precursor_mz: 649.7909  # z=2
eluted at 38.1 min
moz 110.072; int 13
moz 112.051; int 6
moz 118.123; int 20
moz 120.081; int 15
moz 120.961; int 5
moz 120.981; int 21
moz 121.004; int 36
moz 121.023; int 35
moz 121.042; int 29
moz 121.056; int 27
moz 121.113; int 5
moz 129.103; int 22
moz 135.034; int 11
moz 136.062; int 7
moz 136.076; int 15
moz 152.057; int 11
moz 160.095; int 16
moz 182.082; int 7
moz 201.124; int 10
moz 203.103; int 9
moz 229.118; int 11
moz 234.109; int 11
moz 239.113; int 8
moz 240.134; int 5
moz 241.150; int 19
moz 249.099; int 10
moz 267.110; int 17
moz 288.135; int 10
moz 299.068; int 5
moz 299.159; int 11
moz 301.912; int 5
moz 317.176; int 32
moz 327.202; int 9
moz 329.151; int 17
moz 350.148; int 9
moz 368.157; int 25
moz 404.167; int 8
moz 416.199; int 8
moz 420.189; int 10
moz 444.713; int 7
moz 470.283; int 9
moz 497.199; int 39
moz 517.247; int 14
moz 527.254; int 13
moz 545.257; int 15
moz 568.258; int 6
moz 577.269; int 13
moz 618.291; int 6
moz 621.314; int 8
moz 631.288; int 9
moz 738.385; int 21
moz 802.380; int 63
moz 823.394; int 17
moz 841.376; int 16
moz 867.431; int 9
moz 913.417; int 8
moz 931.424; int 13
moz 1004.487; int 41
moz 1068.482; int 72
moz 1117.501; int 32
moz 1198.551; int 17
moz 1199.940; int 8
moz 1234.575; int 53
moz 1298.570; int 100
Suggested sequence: TEHEPTKM(ox)FY - very strong, 99%
Modifications: oxidation on M8
Monoisotopic mass: 1297.5649 Da
Precursor mass error: +1.8 ppm
Backbone bonds with an ion: 6 of 9
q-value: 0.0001
Organism: Homo sapiens
Residues whose order the peaks leave open: T1-E2, P5-K7
Assigned peaks: immonium H = 110.072; immonium F = 120.081; immonium Y = 136.076; y1 = 182.082; a2 = 203.103; int(PTK) = 327.202; y2 = 329.151; b3-H2O = 350.148; b3 = 368.157; b4 = 497.199; y6-CH4SO = 738.385; y6 = 802.380; b7 = 823.394; y7-CH4SO = 867.431; y7-H2O = 913.417; y7 = 931.424; y8-CH4SO = 1004.487; y8 = 1068.482; b9 = 1117.501; parent = 1298.570

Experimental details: The analysed material came from Homo sapiens. Conditions of this sample: material: primary tumor tissue (sigmoid colon); clinical group: colon adenocarcinoma; extract: HLA class I peptides (W6/32 immunoprecipitation). Enzyme: none (no digestion step). Tandem mass spectra were obtained on Orbitrap Ascend.